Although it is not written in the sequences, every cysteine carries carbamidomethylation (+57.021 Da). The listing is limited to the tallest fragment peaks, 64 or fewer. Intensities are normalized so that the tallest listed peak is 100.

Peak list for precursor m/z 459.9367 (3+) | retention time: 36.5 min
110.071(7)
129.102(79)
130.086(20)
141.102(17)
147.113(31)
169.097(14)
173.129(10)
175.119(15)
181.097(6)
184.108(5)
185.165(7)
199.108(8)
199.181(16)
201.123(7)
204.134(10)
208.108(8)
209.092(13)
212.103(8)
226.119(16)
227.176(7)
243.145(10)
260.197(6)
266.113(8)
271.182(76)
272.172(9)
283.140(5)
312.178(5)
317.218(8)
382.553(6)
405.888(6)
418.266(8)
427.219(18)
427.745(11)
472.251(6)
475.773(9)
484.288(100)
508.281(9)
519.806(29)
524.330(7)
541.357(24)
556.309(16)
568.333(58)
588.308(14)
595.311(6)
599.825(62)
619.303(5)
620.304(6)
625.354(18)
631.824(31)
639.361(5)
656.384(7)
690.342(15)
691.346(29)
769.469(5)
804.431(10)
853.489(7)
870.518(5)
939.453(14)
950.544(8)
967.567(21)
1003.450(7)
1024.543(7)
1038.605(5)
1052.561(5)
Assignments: 175.119: y1+, 272.172: y2+, 541.357: y4+, 271.182: y4++, 656.384: y5+, 769.469: y6+, 870.518: y7+, 967.567: y8+, 484.288: y8++, 1038.605: y9+, 519.806: y9++, 568.333: y10++, 625.354: y11++, 243.145: b2+, 475.773: b9++, 524.330: y4-NH3+, 639.361: y5-NH3+, 853.489: y7-NH3+, 226.119: b2-NH3+, 141.102: PA-CO internal, 169.097: PA internal, 181.097: PT-H2O internal, 184.108: NP-CO internal, 199.108: PT internal, 212.103: NP internal, 283.140: NPA internal, 427.219: PTID internal, 595.311: PAPTID internal
Leading candidate: KNPAPTIDIRPR
Chance of being right: 0.99
Elemental formula: C60H104N20O17; Calculated mass: 1376.7888 Da; Bond coverage: 11 of 11; Neutral mass: 1376.788 Da

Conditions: Sampled organism(s): Homo sapiens. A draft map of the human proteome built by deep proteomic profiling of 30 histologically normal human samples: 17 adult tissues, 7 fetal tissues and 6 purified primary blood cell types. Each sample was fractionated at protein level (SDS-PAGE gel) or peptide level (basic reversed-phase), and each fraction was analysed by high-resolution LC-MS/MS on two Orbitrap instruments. Conditions of this sample: clinical group: histologically normal; time: adult; material: frontal cortex; extract: basic reversed-phase peptide fractionation; method: basic reversed-phase fractionation, LTQ Orbitrap Elite; fraction: 19. Acquired with HCD fragmentation.